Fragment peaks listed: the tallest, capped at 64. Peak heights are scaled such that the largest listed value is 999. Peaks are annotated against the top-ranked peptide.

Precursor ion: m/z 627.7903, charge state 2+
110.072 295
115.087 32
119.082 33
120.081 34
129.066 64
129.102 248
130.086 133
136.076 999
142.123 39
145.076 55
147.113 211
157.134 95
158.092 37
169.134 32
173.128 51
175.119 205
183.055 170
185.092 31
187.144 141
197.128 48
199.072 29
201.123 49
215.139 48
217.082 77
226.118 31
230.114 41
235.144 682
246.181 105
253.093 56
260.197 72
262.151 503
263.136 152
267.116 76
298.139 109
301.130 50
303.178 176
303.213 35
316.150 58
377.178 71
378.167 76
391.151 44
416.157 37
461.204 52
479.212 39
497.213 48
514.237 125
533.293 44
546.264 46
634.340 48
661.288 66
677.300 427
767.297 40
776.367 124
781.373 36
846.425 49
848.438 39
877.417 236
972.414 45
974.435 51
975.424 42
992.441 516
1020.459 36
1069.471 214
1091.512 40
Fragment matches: 110.07: H immonium, 136.08: Y immonium, 158.09: y1-17, 173.13: int(TV-28), 175.12: y1, 199.07: int(DT-18), 201.12: int(TV), 217.08: int(DT), 235.14: a2, 253.09: int(HD), 262.15: y2, 263.14: b2, 298.14: int(VDT-18), 301.13: int(YH), 316.15: int(VDT), 377.18: y3, 378.17: b3, 416.16: int(YHD), 461.20: b4-18, 479.21: b4, 514.24: y4, 546.26: y9^2+, 677.30: y5, 776.37: y6, 877.42: y7, 974.44: y8-18, 975.42: b8-18, 992.44: y8, 1091.51: y9
Putative IDs:
* YVDTVYHDSR (0.99)
Modifications: none
Calculated mass: 1253.5677 Da
Precursor mass error: -1.3 ppm
Residues the ladder does not order: none

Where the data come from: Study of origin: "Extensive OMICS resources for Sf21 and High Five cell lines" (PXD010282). The study covers Spodoptera frugiperda and Trichoplusia ni. The sample: strain: Sf21; material: cells; extract: tryptic peptides, high pH reversed-phase prefractionated; method: MaxQuant Andromeda peak list, HCD FTMS. The protease here was trypsin. Charge deconvolution was applied to those fragments whose charge was readable.